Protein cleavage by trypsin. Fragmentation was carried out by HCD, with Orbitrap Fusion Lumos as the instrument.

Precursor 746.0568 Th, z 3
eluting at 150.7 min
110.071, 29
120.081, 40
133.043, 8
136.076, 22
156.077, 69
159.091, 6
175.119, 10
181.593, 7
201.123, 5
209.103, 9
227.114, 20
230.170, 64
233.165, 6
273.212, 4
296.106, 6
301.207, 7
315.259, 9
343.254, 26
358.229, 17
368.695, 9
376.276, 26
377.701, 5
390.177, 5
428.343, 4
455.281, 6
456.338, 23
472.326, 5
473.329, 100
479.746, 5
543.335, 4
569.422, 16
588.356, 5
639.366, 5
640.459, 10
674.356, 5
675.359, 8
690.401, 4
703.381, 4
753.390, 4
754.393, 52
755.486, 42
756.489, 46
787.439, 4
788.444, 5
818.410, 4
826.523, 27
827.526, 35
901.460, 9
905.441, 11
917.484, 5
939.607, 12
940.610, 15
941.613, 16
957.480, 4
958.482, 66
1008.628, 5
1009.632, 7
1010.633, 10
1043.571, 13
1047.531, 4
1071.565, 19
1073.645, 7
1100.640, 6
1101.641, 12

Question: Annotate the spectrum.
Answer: y1 376.276, y2 473.329, y3 588.356, y4 703.381, y5 818.410, y6 905.441, b1 301.207, b2 358.229, b3 455.281, b5 639.366, b6 754.393, b7 901.460, b8 958.482, b9 1071.565, a1 273.212, a9 1043.571, immonium F 120.081, whole tag 230.170

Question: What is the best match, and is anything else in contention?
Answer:
1) [TMT6plex]-AGPPSDFGLFLSDDDPK[TMT6plex]: 99%